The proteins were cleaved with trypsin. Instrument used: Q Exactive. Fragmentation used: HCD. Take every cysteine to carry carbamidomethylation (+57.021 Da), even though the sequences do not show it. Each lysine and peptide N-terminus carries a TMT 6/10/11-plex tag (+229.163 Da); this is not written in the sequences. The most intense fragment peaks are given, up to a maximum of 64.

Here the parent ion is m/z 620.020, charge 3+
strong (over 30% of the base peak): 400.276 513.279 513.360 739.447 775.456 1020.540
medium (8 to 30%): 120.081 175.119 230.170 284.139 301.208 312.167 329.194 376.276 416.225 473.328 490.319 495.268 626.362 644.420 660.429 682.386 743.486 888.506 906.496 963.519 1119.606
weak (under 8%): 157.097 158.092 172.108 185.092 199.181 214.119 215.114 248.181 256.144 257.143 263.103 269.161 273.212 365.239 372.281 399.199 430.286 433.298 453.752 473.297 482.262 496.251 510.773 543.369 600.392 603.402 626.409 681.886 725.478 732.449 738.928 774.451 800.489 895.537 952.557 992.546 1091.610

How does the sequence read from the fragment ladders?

For precursor m/z 620.020 and charge 3+: neutral mass 1857.038 Da.

y-ion series, C-terminus onward, starting at 19.018 (water plus a proton):
y1 175.119: +156.101 = R
y3 329.194: +154.075 = a gap that could be G + P
y4 416.225: +87.031 = S
y5 513.279: +97.054 = P
y6 626.362: +113.083 = L/I
y7 739.447: +113.085 = L/I
y ion 895.537: +156.090 = a gap that could be R, or G + V
y ion 952.557: +57.020 = G
From: last y ion; to: whole peptide (MH+); difference: 905.49 = an open gap

In the b series, reading runs from the N-terminus and begins at a proton (1.007):
b1 301.208: +300.201 = A with the terminal +229.16
b2 400.276: +99.068 = V
b3 513.360: +113.084 = L/I
b4 660.429: +147.069 = F
b5 775.456: +115.027 = D
b6 906.496: +131.040 = M
b7 963.519: +57.023 = G
b8 1020.540: +57.021 = G
b9 1119.606: +99.066 = V

Result: AVLFDMGGVLLPS[gap 154.075]R, incomplete where a mass is shown. I and L are not distinguished.

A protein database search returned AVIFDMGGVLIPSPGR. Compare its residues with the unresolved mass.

Gap 154.075 -> PG (154.074)
Peptide mass: 1857.039 Da (calculated).

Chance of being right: 0.99
Assigned peaks: 513.279 y5 | 775.456 b5 | 1020.540 b8 | 513.360 b3 | 739.447 y7 | 400.276 b2 | 230.170 cleaved tag | 312.167 y3-NH3 | 626.362 y6 | 329.194 y3 | 660.429 b4 | 963.519 b7 | 301.208 b1 | 175.119 y1 | 120.081 imm F | 416.225 y4 | 906.496 b6 | 495.268 y5-H2O | 1119.606 b9 | 496.251 y5-NH3 | 257.143 y5^2+ | 372.281 a2 | 157.097 internal GV | 1091.610 a9 | 263.103 internal FD | 185.092 internal PS | 952.557 y10 | 158.092 y1-NH3 | 992.546 a8 | 214.119 internal GGV | 895.537 y9 | 273.212 a1 | 399.199 y4-NH3 | 215.114 y2-NH3
Further peaks fit a co-eluting peptide: SILTVPWVELGGK, charge 3, m/z 619.71; its peaks: 376.276 y1 | 430.286 b2 | 433.298 y2 | 490.319 y3 | 543.369 b3 | 603.402 y4 | 644.420 b4 | 732.449 y5 | 743.486 b5